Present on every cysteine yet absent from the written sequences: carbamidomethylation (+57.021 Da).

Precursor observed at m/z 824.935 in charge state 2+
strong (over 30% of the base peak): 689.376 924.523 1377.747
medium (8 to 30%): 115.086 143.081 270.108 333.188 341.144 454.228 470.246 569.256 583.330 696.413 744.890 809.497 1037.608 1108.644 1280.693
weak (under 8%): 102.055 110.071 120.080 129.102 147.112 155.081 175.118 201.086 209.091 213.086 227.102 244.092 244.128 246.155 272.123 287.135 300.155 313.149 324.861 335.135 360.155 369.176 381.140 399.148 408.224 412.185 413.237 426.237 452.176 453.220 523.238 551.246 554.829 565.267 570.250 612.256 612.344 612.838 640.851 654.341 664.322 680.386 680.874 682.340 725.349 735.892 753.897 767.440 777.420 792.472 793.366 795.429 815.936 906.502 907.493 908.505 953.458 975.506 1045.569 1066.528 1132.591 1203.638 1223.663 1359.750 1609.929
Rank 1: AAEPGDALDLIIHSAR
Certainty: 0.99
Calculated mass: 1647.8580 Da
Share of listed intensity explained: 85%
Bond coverage: 14 of 15
Measured neutral mass: 1647.855 Da
Fragment matches: 102.055 [Imm-E], 110.071 [Imm-H], 115.086 [a2], 143.081 [b2], 155.081 [int(PG)], 175.118 [y1], 201.086 [int(AE)], 209.091 [int(EP-H2O)], 227.102 [int(EP)], 244.092 [int(GDA)], 244.128 [a3], 246.155 [y2], 270.108 [int(PGD)], 272.123 [b3], 300.155 [int(DAL)], 333.188 [y3], 341.144 [int(PGDA)], 369.176 [b4], 399.148 [int(EPGD)], 413.237 [int(ALDL)], 453.220 [y4-NH3], 454.228 [int(PGDAL)], 470.246 [y4], 554.829 [y10++], 569.256 [int(PGDALD)], 583.330 [y5], 612.256 [b7], 612.344 [y11++], 640.851 [y12++], 689.376 [y13++], 696.413 [y6], 725.349 [b8], 744.890 [y14-H2O++], 753.897 [y14++], 792.472 [y7-NH3], 809.497 [y7], 815.936 [precursor-H2O++], 907.493 [y8-NH3], 924.523 [y8], 953.458 [b10], 1037.608 [y9], 1108.644 [y10], 1223.663 [y11], 1280.693 [y12], 1377.747 [y13]

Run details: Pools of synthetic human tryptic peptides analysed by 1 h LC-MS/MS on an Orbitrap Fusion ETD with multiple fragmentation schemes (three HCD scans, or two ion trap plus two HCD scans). Recorded for this sample: run type: standard. Dissociation method: HCD. Source: synthetic peptides.